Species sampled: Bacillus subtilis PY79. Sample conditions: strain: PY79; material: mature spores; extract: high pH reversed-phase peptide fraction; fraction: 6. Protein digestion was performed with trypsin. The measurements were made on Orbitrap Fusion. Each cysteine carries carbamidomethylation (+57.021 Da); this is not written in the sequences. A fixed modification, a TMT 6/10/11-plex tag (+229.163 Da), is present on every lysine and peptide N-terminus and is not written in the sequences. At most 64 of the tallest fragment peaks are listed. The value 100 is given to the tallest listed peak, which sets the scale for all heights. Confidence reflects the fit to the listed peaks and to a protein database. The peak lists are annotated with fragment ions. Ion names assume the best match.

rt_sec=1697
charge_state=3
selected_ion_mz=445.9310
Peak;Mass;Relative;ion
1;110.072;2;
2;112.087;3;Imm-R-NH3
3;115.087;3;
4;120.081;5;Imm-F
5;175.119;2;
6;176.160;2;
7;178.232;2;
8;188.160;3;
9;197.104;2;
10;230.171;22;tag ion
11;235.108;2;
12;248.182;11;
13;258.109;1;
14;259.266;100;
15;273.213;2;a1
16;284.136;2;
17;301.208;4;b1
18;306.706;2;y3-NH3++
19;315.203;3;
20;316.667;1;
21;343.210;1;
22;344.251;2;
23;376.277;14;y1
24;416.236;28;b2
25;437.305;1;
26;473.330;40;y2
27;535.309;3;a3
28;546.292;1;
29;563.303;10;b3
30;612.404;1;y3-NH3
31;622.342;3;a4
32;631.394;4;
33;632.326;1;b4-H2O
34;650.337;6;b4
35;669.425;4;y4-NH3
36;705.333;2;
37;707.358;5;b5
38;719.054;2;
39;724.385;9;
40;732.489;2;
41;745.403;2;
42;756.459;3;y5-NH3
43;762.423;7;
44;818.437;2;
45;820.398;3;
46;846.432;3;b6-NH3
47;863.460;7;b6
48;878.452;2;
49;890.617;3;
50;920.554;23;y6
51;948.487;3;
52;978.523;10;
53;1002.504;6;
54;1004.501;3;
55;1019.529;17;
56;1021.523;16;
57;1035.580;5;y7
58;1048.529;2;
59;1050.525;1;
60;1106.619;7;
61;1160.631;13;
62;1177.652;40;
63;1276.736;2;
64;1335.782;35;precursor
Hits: {"ADFSGRPK": "99%"}
Modifications: only the fixed ones | Formula: C54[13C]8H100N14[15N]2O16 | Matched intensity: 43% | Cleavages seen: 7 of 7 | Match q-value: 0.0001 | Source protein: GTP pyrophosphokinase (relA, O54408) | Protein positions: 236-243 | Taxon: Bacillus subtilis